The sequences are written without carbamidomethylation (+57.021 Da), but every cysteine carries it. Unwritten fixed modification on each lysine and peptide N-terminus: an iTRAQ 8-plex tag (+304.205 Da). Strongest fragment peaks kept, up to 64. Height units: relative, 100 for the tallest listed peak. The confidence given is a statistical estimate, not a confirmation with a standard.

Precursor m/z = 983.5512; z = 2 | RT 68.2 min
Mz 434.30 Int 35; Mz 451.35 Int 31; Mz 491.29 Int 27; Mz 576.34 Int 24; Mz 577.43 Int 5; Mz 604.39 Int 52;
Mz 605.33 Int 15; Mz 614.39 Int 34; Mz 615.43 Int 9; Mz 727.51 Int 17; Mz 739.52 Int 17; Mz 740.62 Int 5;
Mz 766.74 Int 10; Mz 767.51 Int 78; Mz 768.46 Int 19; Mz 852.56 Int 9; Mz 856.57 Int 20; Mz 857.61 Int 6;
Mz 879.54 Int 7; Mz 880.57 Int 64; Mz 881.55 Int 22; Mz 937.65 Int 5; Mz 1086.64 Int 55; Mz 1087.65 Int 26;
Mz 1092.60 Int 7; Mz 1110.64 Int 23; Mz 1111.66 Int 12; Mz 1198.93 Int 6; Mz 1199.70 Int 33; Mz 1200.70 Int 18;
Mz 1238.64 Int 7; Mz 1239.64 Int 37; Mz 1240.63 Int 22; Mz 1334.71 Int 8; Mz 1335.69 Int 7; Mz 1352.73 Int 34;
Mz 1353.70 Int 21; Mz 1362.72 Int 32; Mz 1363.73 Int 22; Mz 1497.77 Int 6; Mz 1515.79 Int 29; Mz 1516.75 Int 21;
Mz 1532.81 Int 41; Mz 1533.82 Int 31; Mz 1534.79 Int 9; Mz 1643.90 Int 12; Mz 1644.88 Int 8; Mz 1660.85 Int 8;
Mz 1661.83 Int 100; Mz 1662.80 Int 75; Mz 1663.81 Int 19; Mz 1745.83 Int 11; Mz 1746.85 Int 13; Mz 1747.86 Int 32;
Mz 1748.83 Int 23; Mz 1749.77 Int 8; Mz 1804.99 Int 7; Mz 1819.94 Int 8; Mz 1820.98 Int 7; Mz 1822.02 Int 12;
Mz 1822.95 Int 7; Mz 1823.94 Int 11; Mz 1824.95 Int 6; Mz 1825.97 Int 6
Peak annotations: 434.30 (b1+); 451.35 (y1+); 491.29 (b2+); 576.34 (a3+); 604.39 (b3+); 605.33 (b3+ iso1); 614.39 (y2+); 615.43 (y2+ iso1); 727.51 (y3+); 739.52 (a4+); 767.51 (b4+); 768.46 (b4+ iso1); 852.56 (a5+); 856.57 (y4+); 857.61 (y4+ iso1); 880.57 (b5+); 881.55 (b5+ iso1); 1086.64 (y6+); 1087.65 (y6+ iso1); 1092.60 (b7-H2O+); 1110.64 (b7+); 1111.66 (b7+ iso1); 1199.70 (y7+); 1200.70 (y7+ iso1); 1239.64 (b8+); 1240.63 (b8+ iso1); 1334.71 (b9-H2O+); 1335.69 (b9-H2O+ iso1); 1352.73 (b9+); 1353.70 (b9+ iso1); 1362.72 (y8+); 1363.73 (y8+ iso1); 1497.77 (b10-H2O+); 1515.79 (b10+); 1516.75 (b10+ iso1); 1532.81 (y10+); 1533.82 (y10+ iso1)
Ranking:
1) EGLYITEEIYK | 99%
Chemical formula: C77[13C]14H144N18[15N]2O27
Calculated mass: 1965.0920 Da
Precursor error: -2.1 ppm
Intensity explained: 69%
Source protein: Arginase-1 (Arg1, P07824)
Residues the ladder does not order: T6-E7

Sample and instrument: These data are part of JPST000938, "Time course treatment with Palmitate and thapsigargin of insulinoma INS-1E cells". This one is from Rattus rattus. The sample: material: INS-1E insulinoma cells; strain: INS-1E. The protein sample was treated with trypsin for digestion. Acquired on LTQ Orbitrap Velos with CID. Expect fragment mass errors of up to 0.5 m/z.